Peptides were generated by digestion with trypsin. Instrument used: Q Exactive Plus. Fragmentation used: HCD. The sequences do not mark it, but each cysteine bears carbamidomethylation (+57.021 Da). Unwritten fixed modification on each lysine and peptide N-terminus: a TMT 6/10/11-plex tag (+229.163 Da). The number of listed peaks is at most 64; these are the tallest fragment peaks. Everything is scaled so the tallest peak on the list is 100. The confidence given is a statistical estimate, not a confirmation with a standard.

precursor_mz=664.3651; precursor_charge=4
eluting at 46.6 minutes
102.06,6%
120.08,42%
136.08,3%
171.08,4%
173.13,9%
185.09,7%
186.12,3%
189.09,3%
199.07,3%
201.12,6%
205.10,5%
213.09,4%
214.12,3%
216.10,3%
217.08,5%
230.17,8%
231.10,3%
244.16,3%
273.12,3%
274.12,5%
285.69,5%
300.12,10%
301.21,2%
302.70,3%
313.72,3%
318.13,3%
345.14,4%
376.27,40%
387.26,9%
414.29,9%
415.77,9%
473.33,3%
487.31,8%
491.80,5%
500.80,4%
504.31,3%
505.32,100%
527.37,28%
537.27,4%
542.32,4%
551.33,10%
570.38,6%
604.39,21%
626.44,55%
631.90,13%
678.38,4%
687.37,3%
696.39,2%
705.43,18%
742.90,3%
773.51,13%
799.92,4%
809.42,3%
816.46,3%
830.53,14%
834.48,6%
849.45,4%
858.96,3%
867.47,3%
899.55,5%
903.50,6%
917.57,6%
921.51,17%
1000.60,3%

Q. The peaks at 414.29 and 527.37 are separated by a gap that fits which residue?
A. For a gap of 113.08, the match is leucine or isoleucine (L/I), with residue mass 113.08.

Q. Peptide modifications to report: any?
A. None.

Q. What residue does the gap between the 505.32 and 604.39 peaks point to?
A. For a gap of 99.07, the match is valine (V), with residue mass 99.07.

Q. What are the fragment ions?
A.
376.27,y1+
505.32,y2+
604.39,y3+
302.70,y3++
705.43,y4+
834.48,y5+
921.51,y6+
301.21,b1+
414.29,b2+
527.37,b3+
626.44,b4+
773.51,b5+
830.53,b6+
917.57,b7+
487.31,y2-H2O+
244.16,y2-H2O++
816.46,y5-H2O+
903.50,y6-H2O+
899.55,b7-H2O+
1000.60,b8-H2O+
171.08,internal ST-H2O
173.13,internal TV-CO
186.12,internal NV-CO
189.09,internal ST
199.07,internal SE-H2O
201.12,internal TV
205.10,internal FG
213.09,internal TE-H2O
214.12,internal NV
216.10,internal NT
217.08,internal SE
231.10,internal TE
273.12,internal TGN
300.12,internal SET-H2O
318.13,internal SET
345.14,internal NTE
102.06,E immonium
120.08,F immonium
230.17,cleaved tag

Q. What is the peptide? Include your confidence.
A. ALIVFGSTTGNTENVSETVEK
Confidence: firm, 99%

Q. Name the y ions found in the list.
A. y1, y2, y3, y4, y5 and y6.

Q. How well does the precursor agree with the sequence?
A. By calculation the m/z is 664.3627, which means an error of +3.6 ppm.